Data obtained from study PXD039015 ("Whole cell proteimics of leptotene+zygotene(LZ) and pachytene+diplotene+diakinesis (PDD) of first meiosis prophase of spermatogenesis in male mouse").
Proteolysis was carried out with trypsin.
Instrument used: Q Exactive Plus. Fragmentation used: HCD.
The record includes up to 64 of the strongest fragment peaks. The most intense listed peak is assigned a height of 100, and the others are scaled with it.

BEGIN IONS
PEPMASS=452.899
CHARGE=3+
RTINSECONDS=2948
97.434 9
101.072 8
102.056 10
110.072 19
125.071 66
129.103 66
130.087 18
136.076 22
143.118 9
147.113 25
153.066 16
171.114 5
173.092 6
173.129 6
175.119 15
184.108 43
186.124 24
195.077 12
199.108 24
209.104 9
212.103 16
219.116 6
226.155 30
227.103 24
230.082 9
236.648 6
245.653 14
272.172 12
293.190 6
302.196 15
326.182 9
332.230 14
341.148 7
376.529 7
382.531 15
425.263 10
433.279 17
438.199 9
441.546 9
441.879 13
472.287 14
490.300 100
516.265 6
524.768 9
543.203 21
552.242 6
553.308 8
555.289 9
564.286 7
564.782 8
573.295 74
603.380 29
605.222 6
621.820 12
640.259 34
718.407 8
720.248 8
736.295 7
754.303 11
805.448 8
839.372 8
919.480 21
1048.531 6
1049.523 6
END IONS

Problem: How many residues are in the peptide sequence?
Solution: Residues: 13.

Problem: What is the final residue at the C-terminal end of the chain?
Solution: Lysine, i.e. K.

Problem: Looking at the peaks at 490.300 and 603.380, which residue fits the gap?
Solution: The interval measures 113.080 and matches leucine or isoleucine (L/I), residue mass 113.084.

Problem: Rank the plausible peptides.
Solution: NPPENSDIGTGKK (0.99)

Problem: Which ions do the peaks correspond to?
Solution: 102.056 (immonium E) | 129.103 (y1-H2O) | 130.087 (y1-NH3) | 143.118 (internal IG-CO) | 147.113 (y1) | 171.114 (internal IG) | 184.108 (a2) | 186.124 (internal GK) | 195.077 (b2-NH3) | 199.108 (internal PE-CO) | 212.103 (b2) | 227.103 (internal PE) | 236.648 (y5-H2O 2+) | 245.653 (y5 2+) | 293.190 (y6-H2O 2+) | 302.196 (y6 2+) | 332.230 (y3) | 341.148 (internal PEN) | 382.531 (y11 3+) | 433.279 (y4) | 438.199 (b4) | 472.287 (y5-H2O) | 490.300 (y5) | 524.768 (y10 2+) | 543.203 (internal PENSD) | 552.242 (b5) | 564.286 (y11-H2O 2+) | 564.782 (y11-NH3 2+) | 573.295 (y11 2+) | 603.380 (y6) | 621.820 (y12 2+) | 640.259 (internal PPENSD) | 718.407 (y7) | 736.295 (b7-H2O) | 754.303 (b7) | 805.448 (y8) | 919.480 (y9) | 1048.531 (y10)